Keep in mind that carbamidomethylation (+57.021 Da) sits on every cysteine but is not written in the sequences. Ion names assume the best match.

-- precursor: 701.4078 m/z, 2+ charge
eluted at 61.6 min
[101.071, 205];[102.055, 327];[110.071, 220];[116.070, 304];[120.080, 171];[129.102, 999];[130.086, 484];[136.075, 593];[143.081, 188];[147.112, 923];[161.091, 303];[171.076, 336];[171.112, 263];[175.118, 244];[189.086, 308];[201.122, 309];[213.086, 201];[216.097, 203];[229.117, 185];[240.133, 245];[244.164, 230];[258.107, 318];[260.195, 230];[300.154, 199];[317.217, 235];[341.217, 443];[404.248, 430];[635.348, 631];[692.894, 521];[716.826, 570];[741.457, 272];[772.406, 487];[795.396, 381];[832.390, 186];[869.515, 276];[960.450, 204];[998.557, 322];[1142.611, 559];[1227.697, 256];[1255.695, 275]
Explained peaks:
* 101.071 = Q immonium
* 102.055 = E immonium
* 129.102 = y(1)-H2O
* 130.086 = y(1)-NH3
* 147.112 = y(1)
* 260.195 = y(2)
* 317.217 = y(3)
* 404.248 = y(4)
* 692.894 = precursor-NH3(2+)
* 741.457 = b(7)
* 869.515 = b(8)
* 998.557 = b(9)
* 1142.611 = b(11)
* 1227.697 = y(12)-H2O
* 1255.695 = b(12)
Match: RLTVTGLQESGLK, probability 65%; else RLTVASLQESGLK, probability 25%

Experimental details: The sample comes from Sparus aurata. Recorded for this sample: material: skin mucus; treatment: hypoxia. The sample was digested using trypsin. The experiment used Q Exactive as its mass spectrometer.